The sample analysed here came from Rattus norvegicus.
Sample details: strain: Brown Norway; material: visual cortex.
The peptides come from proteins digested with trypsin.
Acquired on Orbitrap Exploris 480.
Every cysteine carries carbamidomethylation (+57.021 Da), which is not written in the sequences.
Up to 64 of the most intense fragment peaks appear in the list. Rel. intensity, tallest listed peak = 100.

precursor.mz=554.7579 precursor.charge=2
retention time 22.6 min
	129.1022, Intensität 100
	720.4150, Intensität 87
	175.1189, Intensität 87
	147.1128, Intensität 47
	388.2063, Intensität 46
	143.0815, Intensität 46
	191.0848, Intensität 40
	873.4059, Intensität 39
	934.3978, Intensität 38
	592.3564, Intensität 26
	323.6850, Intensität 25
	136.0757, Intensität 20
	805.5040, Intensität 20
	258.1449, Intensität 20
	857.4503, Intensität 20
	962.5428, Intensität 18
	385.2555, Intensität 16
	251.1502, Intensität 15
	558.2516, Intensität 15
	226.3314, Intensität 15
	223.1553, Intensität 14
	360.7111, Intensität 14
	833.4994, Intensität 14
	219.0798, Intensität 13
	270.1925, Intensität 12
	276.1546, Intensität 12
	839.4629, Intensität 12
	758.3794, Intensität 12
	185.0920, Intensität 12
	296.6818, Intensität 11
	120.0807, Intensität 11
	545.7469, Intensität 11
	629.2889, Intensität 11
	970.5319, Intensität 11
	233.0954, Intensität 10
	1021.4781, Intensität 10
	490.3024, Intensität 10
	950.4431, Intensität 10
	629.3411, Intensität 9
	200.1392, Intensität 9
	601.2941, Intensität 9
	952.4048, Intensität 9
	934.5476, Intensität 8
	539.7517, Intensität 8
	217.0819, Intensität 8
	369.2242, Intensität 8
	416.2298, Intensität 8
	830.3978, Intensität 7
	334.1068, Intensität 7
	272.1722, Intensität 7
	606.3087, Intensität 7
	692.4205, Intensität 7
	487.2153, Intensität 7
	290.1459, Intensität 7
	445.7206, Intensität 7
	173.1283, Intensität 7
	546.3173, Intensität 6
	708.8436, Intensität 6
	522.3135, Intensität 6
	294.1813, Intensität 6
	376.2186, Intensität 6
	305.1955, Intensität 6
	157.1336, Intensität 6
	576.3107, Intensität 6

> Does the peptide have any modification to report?
No modification to report.

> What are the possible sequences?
{"SMDESRLDR": "98%"}

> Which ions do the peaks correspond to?
| m/z | ion |
|---|---|
| 175.1189 | y1 |
| 290.1459 | y2 |
| 323.6850 | y5++ |
| 388.2063 | y6++ |
| 445.7206 | y7++ |
| 1021.4781 | y8 |
| 219.0798 | b2 |
| 334.1068 | b3 |
| 934.3978 | b8 |
| 629.3411 | y5-NH3 |
| 758.3794 | y6-NH3 |
| 873.4059 | y7-NH3 |
| 191.0848 | a2 |
| 545.7469 | parent-H2O++ |
Looks chimeric with: RLPPQQIEK (2+), giving y1 147.1128, b2 270.1925, y2 276.1546, b5 592.3564, b6 720.4150, b7 833.4994, y7 839.4629, b8 962.5428